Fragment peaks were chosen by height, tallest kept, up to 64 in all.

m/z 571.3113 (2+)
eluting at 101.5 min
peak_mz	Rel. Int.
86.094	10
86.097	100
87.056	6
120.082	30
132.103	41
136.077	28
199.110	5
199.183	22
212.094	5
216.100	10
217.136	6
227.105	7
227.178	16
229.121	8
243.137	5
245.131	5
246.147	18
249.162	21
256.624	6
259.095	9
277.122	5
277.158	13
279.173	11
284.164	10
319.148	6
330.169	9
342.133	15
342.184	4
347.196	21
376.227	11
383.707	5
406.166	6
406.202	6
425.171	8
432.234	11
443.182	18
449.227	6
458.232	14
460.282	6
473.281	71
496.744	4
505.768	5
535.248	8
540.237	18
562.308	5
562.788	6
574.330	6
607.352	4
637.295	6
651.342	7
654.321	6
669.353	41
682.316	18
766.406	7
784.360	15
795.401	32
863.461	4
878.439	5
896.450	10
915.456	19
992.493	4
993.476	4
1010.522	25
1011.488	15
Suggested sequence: LLPEDTPPFL
P(correct): 99%
Mods: none
Formula: C55H84N10O16
Error: +1.2 ppm
Matched intensity: 55%
Cleavages seen: 6 of 9
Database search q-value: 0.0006
Protein match: DNA mismatch repair protein Msh6 (MSH6, P52701)
Neutral mass: 1140.608 Da
Stretches of unproven order: P3-D5
Interpreted peaks: 132.103 y1; 279.173 y2; 376.227 y3; 473.281 y4; 574.330 y5; 915.456 y8; 227.178 b2; 669.353 b6; 766.406 b7; 863.461 b8; 1010.522 b9; 651.342 b6-H2O; 199.183 a2; 562.308 p-H2O^2; 199.110 TP internal; 217.136 PF-CO internal; 227.105 PE internal; 245.131 PF internal; 342.133 PED internal; 342.184 PPF internal; 443.182 PEDT internal; 540.237 PEDTP internal; 86.097 immonium L/I; 120.082 immonium F
Probably mixed in: YLEEFITNI, 2+, precursor 571.29. Ions: 246.147 y2; 277.158 b2; 347.196 y3; 406.202 b3; 460.282 y4; 535.248 b4; 607.352 y5; 682.316 b5; 795.401 b6; 896.450 b7

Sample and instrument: The analysed material came from Homo sapiens. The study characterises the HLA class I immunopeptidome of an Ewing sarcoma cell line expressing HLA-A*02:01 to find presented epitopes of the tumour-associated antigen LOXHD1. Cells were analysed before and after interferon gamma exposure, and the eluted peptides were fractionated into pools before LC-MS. Conditions of this sample: run type: fraction series; strain: SK-N-MC expressing HLA-A*02:01; material: cells; health: Ewing sarcoma; treatment: interferon gamma; dose: 100 IU/mL; time: 24 h; extract: HLA class I peptides (bb7.2 immunoprecipitation); fraction: 1. Was there a digestion step? No, the peptides were measured without protease treatment. The spectra come from Orbitrap Fusion, and fragmentation was by HCD.